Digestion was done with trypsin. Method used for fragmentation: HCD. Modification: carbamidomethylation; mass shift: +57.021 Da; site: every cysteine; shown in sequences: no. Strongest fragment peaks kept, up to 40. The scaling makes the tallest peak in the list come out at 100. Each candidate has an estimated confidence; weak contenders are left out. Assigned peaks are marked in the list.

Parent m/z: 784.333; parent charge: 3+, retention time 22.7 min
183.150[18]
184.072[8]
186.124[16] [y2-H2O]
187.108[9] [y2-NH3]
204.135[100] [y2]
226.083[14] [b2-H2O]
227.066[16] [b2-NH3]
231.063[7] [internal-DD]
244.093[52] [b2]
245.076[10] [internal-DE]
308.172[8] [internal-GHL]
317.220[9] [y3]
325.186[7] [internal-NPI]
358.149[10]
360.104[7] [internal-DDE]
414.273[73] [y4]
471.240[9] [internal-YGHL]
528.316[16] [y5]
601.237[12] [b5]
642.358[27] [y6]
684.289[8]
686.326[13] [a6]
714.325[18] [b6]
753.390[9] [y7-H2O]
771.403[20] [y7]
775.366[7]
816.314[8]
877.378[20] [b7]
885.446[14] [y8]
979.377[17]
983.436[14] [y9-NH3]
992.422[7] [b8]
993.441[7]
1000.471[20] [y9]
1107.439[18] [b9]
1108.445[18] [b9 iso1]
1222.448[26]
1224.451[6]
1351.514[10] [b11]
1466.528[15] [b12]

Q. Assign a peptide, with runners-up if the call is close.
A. DQYGHLYDDDEDNENNPIGK
Assignment confidence: 99%

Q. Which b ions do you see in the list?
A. b2, b5, b6, b7, b8, b9, b11 and b12.

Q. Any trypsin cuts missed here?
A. No site was missed.

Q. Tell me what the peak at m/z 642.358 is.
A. Peak m/z 642.358 -> y6: the last 6 residues (NNPIGK), charge 1+.